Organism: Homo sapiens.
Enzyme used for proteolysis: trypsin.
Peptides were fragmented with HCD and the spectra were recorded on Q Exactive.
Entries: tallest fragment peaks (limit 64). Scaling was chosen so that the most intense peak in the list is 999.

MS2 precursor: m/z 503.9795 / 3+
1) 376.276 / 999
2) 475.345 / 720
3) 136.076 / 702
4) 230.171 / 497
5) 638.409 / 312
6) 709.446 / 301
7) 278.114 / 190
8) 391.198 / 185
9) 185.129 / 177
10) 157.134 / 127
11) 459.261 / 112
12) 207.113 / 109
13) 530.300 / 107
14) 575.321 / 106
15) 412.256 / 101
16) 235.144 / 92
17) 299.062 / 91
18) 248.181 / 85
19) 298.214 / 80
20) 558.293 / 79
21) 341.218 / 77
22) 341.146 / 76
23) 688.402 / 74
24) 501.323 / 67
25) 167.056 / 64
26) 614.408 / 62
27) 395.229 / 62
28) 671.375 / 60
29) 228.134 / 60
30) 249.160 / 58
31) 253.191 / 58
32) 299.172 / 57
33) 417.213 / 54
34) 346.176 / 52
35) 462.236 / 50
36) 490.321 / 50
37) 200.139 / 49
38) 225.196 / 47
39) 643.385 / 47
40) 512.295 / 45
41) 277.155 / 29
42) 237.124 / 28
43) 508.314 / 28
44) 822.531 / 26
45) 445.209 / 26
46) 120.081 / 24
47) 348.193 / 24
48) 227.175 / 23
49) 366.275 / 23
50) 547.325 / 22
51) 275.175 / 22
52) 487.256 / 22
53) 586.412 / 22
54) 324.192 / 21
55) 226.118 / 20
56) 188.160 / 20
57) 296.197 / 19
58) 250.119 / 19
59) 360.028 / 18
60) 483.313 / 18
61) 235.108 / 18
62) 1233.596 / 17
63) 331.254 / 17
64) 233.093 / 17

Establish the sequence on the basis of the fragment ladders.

At charge 3+, a precursor m/z of 503.9795 gives a neutral mass of 1508.917 Da.

Reading the y ions from the C-terminus, with water plus a proton (19.018) as the start:
y1 376.276: +357.258 = K(+229.16)
y2 475.345: +99.069 = V
y3 638.409: +163.064 = Y
y4 709.446: +71.037 = A
y5 822.531: +113.085 = L/I
Going from the last y ion to the whole peptide (MH+): 687.39 = residues not identified by this step

Reading from the N-terminal end, the b series starts at a proton (1.007):
b2 185.129: +184.122 = a gap consistent with A + L/I
b3 298.214: +113.085 = L/I
b5 575.321: +277.107 = a gap consistent with N + Y
b6 688.402: +113.081 = L/I

Partial sequence: [184.122]L[277.107]LLAYVK(tmt). Each L may be isoleucine.

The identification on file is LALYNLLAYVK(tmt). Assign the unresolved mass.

- LA: calculated 184.121, observed 184.122
- YN: calculated 277.106, observed 277.107
Whole peptide: calculated 1508.917 Da, measured 1508.917.

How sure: near certain
Fragment annotation:
136.076 imm(Y)
157.134 a2
185.129 b2
200.139 NL-CO internal
207.113 AY-CO internal
227.175 LL internal
228.134 NL internal
230.171 intact tag
235.108 AY internal
249.160 LY-CO internal
250.119 YN-CO internal
277.155 LY internal
278.114 YN internal
298.214 b3
341.218 NLL internal
348.193 ALY internal
376.276 y1
391.198 LYN internal
412.256 NLLA internal
462.236 ALYN internal
475.345 y2
547.325 a5
558.293 b5-NH3
575.321 b5
638.409 y3
671.375 b6-NH3
688.402 b6
709.446 y4
822.531 y5